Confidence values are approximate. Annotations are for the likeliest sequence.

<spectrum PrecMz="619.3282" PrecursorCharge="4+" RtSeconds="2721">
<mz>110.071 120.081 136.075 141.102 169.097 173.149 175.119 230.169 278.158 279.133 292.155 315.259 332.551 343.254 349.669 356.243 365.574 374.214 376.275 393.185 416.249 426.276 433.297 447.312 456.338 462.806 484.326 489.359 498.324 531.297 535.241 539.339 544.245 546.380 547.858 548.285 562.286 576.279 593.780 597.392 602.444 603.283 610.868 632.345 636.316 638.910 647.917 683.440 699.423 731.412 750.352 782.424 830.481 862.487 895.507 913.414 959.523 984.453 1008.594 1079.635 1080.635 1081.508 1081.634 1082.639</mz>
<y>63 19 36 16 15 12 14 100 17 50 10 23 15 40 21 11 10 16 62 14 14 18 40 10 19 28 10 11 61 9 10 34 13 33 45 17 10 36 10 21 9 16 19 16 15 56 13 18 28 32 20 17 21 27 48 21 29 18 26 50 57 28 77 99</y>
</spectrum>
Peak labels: 230.169: whole tag; 110.071: Imm-H; 376.275: y1; 433.297: y2; 136.075: Imm-Y; 546.380: y3; 349.669: b4^2+; 683.440: y4; 393.185: b5^2+; 544.245: b8^2+; 593.780: b9^2+; 535.241: b8-18^2+; 292.155: b3^2+
Sequence: [+229.1629]-ESHDSTSNVYTVELHIGK[+229.1629]
Chance of being right: 99%
Elemental formula: C102[13C]8H174N26[15N]2O36
Calculated mass: 2473.2855 Da
Precursor mass error: -0.7 ppm
Backbone bonds with an ion: 9 of 17

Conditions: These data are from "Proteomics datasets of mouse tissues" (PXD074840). Derived from Mus musculus. The sample: strain: C57BL/6N; sex: male and female mixed in TMT set. Peptides were produced with trypsin as the protease. Fragmentation was carried out by HCD, with Orbitrap Exploris 240 as the instrument.